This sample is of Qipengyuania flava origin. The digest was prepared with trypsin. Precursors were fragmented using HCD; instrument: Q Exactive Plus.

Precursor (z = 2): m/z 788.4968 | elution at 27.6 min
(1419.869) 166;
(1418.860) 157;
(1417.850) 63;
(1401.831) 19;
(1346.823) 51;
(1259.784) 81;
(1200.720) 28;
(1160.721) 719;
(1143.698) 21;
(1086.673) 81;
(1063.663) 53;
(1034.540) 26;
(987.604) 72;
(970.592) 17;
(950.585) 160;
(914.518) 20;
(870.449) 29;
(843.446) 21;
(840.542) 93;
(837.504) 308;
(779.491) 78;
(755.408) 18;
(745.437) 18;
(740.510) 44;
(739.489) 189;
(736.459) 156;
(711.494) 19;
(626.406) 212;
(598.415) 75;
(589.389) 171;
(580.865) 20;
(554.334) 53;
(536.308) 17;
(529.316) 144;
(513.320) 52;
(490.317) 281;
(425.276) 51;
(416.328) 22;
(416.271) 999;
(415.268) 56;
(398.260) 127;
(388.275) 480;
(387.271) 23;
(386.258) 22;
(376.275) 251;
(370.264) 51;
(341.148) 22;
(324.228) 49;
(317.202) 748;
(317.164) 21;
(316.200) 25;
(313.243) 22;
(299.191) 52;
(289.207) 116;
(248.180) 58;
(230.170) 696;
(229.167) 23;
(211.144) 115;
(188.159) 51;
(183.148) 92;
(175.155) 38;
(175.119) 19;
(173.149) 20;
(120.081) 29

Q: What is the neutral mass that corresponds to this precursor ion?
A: 1574.979 Da [(m/z − 1.00728) × 2].

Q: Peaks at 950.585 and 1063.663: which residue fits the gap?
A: The difference is 113.078, which corresponds to leucine or isoleucine (L/I), residue mass 113.084.

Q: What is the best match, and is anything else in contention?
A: [+229.1629]-SVPIITFVNK[+229.1629], 0.99

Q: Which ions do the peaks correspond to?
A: {"376.275": "y1", "490.317": "y2", "589.389": "y3", "736.459": "y4", "837.504": "y5", "950.585": "y6", "1063.663": "y7", "1160.721": "y8", "580.865": "y8++", "1259.784": "y9", "317.202": "b1", "416.271": "b2", "513.320": "b3", "626.406": "b4", "739.489": "b5", "840.542": "b6", "987.604": "b7", "1086.673": "b8", "1200.720": "b9", "1143.698": "y8-NH3", "398.260": "b2-H2O", "289.207": "a1", "388.275": "a2", "598.415": "a4", "711.494": "a5", "779.491": "prec-H2O++", "183.148": "internal-PI-CO", "211.144": "internal-PI", "324.228": "internal-PII", "425.276": "internal-PIIT", "120.081": "immonium F", "230.170": "cleaved tag"}

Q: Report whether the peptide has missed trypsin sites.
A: No, none.

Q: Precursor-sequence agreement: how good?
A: Theoretical m/z = 788.4974, thus error = -0.7 ppm.

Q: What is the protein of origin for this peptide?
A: Peptide chain release factor 3 (prfC, A0A5P6N891), residues 125 to 134.

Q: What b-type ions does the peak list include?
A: b1, b2, b3, b4, b5, b6, b7, b8 and b9.